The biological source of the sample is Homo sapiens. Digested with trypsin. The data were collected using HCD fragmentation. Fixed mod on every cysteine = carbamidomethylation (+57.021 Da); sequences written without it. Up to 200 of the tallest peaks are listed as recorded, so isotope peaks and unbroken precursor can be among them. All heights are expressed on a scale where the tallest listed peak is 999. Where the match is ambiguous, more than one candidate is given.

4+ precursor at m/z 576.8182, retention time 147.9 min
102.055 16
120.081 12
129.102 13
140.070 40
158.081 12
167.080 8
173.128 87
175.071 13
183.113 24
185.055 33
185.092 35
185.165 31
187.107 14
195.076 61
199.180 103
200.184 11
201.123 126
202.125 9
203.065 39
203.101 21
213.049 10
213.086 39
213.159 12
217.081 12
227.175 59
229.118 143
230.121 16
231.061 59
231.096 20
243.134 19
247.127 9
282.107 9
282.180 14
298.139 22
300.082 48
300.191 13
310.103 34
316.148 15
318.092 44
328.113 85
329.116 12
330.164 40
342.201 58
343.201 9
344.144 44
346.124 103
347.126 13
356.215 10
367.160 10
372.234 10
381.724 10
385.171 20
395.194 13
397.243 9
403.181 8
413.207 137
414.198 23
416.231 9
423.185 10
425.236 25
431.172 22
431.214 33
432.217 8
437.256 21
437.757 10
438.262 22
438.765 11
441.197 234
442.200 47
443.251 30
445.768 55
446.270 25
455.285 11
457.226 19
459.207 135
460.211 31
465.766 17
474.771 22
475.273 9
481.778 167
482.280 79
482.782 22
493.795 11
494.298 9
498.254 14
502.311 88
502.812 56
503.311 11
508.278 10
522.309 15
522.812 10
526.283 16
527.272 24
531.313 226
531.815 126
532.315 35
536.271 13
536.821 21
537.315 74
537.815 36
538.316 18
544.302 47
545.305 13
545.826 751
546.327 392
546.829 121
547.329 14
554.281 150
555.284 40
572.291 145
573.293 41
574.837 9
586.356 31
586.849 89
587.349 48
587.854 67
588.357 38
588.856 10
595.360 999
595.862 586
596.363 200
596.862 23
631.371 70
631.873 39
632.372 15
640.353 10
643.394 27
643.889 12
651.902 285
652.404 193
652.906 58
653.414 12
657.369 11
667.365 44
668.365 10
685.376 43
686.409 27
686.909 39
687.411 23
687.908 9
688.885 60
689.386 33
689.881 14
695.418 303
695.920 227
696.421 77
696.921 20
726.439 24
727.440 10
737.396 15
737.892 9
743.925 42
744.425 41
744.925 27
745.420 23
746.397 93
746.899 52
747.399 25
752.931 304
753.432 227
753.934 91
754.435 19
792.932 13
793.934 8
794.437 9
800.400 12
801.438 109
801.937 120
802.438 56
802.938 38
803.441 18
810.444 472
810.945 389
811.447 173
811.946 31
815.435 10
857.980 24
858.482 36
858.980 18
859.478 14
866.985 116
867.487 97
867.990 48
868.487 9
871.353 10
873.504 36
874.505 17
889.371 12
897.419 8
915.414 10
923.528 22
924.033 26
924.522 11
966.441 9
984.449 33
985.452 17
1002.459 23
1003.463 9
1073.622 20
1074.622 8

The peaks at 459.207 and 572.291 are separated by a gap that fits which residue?
Here the gap is 113.084, a match for leucine or isoleucine (L/I) with its residue mass of 113.084.

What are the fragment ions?
102.055 a1, 120.081 imm(F), 129.102 y1-H2O, 173.128 SL-CO internal, 175.071 DS-CO internal, 183.113 SL-H2O internal, 185.055 DS-H2O internal, 185.165 LV-CO internal, 187.107 VS internal, 199.180 LL-CO internal, 200.184 LL-CO internal iso1, 201.123 SL internal, 202.125 SL internal iso1, 203.065 DS internal, 203.101 a2, 213.086 b2-H2O, 213.159 LV internal, 217.081 TD internal, 227.175 LL internal, 229.118 DL internal, 230.121 DL internal iso1, 231.061 DD internal, 231.096 b2, 282.180 SLV-H2O internal, 298.139 DSL-H2O internal, 300.082 DDS-H2O internal, 300.191 SLV internal, 316.148 DSL internal, 318.092 DDS internal, 328.113 b3-H2O, 329.116 b3-H2O iso1, 330.164 TDL internal, 342.201 DLL internal, 343.201 DLL internal iso1, 344.144 LDD internal, 346.124 b3, 347.126 b3 iso1, 372.234 y6^2, 397.243 y10^3, 431.214 a4, 432.217 a4 iso1, 437.256 y7-NH3^2, 437.757 y7-NH3^2 iso1, 441.197 b4-H2O, 442.200 b4-H2O iso1, 443.251 TDLL internal, 445.768 y7^2, 446.270 y7^2 iso1, 455.285 DLLL internal, 457.226 LLDD internal, 459.207 b4, 460.211 b4 iso1, 493.795 y8-NH3^2, 494.298 y8-NH3^2 iso1, 502.311 y8^2, 502.812 y8^2 iso1, 503.311 y8^2 iso2, 536.821 y9-H2O^2, 537.315 y9-NH3^2, 537.815 y9-NH3^2 iso1, 538.316 y9-NH3^2 iso2, 545.826 y9^2, 546.327 y9^2 iso1, 546.829 y9^2 iso2, 547.329 y9^2 iso3, 554.281 b5-H2O, 555.284 b5-H2O iso1, 572.291 b5, 573.293 b5 iso1, 586.356 y10-H2O^2, 586.849 y10-NH3^2, 587.349 y10-NH3^2 iso1, 587.854 y10-NH3^2 iso2, 588.357 y10-NH3^2 iso3, 595.360 y10^2, 595.862 y10^2 iso1, 596.363 y10^2 iso2, 596.862 y10^2 iso3, 643.394 y11-NH3^2, 651.902 y11^2, 652.404 y11^2 iso1, 652.906 y11^2 iso2, 667.365 b6-H2O, 668.365 b6-H2O iso1, 685.376 b6, 686.409 y12-H2O^2, 686.909 y12-NH3^2, 687.411 y12-NH3^2 iso1, 687.908 y12-NH3^2 iso2, 695.418 y12^2, 695.920 y12^2 iso1, 696.421 y12^2 iso2, 696.921 y12^2 iso3, 726.439 y6-NH3, 727.440 y6-NH3 iso1, 743.925 y13-H2O^2, 744.425 y13-H2O^2 iso1, 744.925 y13-H2O^2 iso2, 745.420 y13-H2O^2 iso3, 752.931 y13^2, 753.432 y13^2 iso1, 753.934 y13^2 iso2, 754.435 y13^2 iso3, 800.400 b7, 801.438 y14-H2O^2, 801.937 y14-NH3^2, 802.438 y14-NH3^2 iso1, 802.938 y14-NH3^2 iso2, 803.441 y14-NH3^2 iso3, 810.444 y14^2, 810.945 y14^2 iso1, 811.447 y14^2 iso2, 811.946 y14^2 iso3, 857.980 y15-H2O^2, 858.482 y15-H2O^2 iso1, 858.980 y15-H2O^2 iso2, 859.478 y15-H2O^2 iso3, 866.985 y15^2, 867.487 y15^2 iso1, 867.990 y15^2 iso2, 868.487 y15^2 iso3, 873.504 y7-NH3, 874.505 y7-NH3 iso1, 897.419 b8-H2O, 923.528 y16^2, 924.033 y16^2 iso1, 984.449 b9-H2O, 985.452 b9-H2O iso1, 1002.459 b9, 1003.463 b9 iso1, 1073.622 y9-NH3, 1074.622 y9-NH3 iso1

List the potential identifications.
#1 ETDLLLDDSLVSIFGNRRLK [near certain, 99%]

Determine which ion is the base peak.
m/z 595.360 corresponds to y10^2, i.e. the last 10 residues (VSIFGNRRLK), charge 2+.

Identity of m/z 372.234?
For m/z 372.234, the assignment is y6^2: the last 6 residues (GNRRLK), charge 2+.

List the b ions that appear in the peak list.
b2, b3, b4, b5, b6, b7 and b9.

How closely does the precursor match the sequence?
The calculated m/z is 576.8194, so the error is -2.1 ppm.